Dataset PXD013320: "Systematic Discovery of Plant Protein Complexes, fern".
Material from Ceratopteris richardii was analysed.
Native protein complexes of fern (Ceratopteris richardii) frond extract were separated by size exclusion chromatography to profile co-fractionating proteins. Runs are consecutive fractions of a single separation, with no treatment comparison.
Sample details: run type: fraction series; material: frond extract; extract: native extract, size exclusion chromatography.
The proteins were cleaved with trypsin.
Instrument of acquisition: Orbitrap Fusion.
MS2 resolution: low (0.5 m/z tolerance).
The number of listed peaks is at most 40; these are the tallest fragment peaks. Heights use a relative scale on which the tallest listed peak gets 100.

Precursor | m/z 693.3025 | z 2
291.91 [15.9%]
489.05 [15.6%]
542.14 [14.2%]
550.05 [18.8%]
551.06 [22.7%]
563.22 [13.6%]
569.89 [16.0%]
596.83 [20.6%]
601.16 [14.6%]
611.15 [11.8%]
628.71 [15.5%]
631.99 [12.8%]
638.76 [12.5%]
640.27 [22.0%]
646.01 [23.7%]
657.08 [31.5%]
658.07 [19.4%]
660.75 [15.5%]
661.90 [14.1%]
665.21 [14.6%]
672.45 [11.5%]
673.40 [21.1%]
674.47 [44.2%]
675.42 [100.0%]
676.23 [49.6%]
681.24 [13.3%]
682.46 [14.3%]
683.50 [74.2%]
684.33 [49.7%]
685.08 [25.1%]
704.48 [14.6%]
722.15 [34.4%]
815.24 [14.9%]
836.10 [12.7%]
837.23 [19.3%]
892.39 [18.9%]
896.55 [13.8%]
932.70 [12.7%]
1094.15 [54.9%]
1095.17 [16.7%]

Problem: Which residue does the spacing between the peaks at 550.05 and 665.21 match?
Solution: Spacing 115.16 -> aspartate (D), residue mass 115.03.

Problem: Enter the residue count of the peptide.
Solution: The peptide has 12 residues.

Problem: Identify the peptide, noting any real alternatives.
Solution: YQSDGLGDPYDR 99%

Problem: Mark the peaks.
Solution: 291.91 b2, 550.05 y4, 551.06 b5, 646.01 b6-H2O, 665.21 y5, 722.15 y6, 836.10 b8, 892.39 y8, 1094.15 y10, 1095.17 y10 iso1

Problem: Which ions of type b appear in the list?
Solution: b2, b5 and b8.

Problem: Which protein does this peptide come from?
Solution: non-specific serine/threonine protein kinase (KP509_26G068900, A0A8T2RM22), residues 231 to 242; it is shared, with other genes numbering 1.

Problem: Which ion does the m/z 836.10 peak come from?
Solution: The annotation at m/z 836.10 is b8, which stands for the first 8 residues (YQSDGLGD), charge 1+.